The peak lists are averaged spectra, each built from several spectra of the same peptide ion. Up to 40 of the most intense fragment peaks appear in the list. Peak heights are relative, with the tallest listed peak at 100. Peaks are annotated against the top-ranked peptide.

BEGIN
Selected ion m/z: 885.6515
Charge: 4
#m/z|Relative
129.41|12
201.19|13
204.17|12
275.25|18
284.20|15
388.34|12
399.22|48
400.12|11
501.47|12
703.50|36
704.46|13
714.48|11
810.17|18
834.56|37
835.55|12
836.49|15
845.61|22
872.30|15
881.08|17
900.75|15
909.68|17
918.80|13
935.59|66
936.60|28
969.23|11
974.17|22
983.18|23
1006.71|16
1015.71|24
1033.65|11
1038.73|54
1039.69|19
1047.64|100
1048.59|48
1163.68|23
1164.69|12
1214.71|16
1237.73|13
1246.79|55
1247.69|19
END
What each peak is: [(204.17, "y2"), (275.25, "y3"), (388.34, "y4"), (501.47, "y5"), (703.50, "y7"), (834.56, "y8"), (935.59, "y9"), (1163.68, "y11"), (810.17, "b15++"), (845.61, "b16++"), (881.08, "b17++"), (909.68, "b18++"), (983.18, "b19++"), (1047.64, "b20++"), (1246.79, "b23++"), (836.49, "b16-H2O++"), (974.17, "b19-H2O++"), (1038.73, "b20-H2O++"), (1237.73, "b23-H2O++"), (704.46, "y7 isotope"), (835.55, "y8 isotope"), (936.60, "y9 isotope"), (1164.69, "y11 isotope")]
ID: EEGSNGDREM(+15.99)AAAFHAAGFEPWDITMSDLLAGK
P(correct): 98%
Matched intensity: 67%; Cleavages seen: 15 of 32

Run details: The biological material was derived from Zea mays. Fragmentation was carried out by HCD. MS2 resolution: low (0.5 m/z tolerance).